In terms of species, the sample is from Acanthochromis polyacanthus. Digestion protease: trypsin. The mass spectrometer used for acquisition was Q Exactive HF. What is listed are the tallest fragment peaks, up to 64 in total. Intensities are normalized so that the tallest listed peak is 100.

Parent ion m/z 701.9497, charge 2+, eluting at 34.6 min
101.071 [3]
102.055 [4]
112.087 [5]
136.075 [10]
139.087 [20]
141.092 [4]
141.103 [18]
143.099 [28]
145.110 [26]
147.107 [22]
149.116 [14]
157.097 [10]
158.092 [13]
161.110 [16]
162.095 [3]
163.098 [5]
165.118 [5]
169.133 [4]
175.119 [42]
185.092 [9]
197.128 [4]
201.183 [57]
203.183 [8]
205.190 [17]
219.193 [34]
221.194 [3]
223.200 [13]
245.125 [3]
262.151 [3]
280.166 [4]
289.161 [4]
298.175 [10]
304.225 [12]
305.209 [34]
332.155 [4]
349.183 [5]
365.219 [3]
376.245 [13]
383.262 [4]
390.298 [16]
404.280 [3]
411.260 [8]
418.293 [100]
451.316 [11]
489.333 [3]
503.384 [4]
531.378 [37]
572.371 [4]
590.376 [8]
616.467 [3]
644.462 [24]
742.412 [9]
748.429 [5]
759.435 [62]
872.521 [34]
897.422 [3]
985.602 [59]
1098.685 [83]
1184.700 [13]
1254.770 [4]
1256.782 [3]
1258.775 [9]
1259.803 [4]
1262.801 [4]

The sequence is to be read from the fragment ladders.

The precursor's neutral mass is 1401.885 Da, given m/z 701.9497 and charge 2+.

Stepping through the y ions from the C-terminus, beginning from water plus a proton (19.018):
y1 175.119: +156.101 = R
y2 262.151: +87.032 = S
y3 349.183: +87.032 = S
y? 759.435: +410.252 = an unread stretch
y? 872.521: +113.086 = L/I
y? 985.602: +113.081 = L/I
Whole peptide (MH+) minus the last y ion: 417.29 = L/I with the terminal +304.21

b ions: N-terminus first, starting mass one proton (1.007):
b1 418.293: +417.286 = L/I with the terminal +304.21
b2 531.378: +113.085 = L/I
b3 644.462: +113.084 = L/I

Partial sequence: [+304.2054]-LLL[410.252]SSR. Any L could be I.

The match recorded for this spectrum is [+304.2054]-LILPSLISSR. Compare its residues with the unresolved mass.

410.252: PSLI, 410.253 by calculation
Calculated mass 1401.886 Da; observed 1401.885 Da.

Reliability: 99%
Peak assignments: 112.09 is R-NH3 immonium; 157.10 is int PS-CO; 158.09 is y1-NH3; 175.12 is y1; 185.09 is int PS; 245.13 is y2-NH3; 262.15 is y2; 280.17 is int LPS-H2O; 298.18 is int LPS; 332.16 is y3-NH3; 349.18 is y3; 390.30 is a1; 411.26 is int ILPS; 418.29 is b1; 503.38 is a2; 531.38 is b2; 616.47 is a3; 644.46 is b3; 742.41 is y7-NH3; 759.44 is y7; 872.52 is y8; 985.60 is y9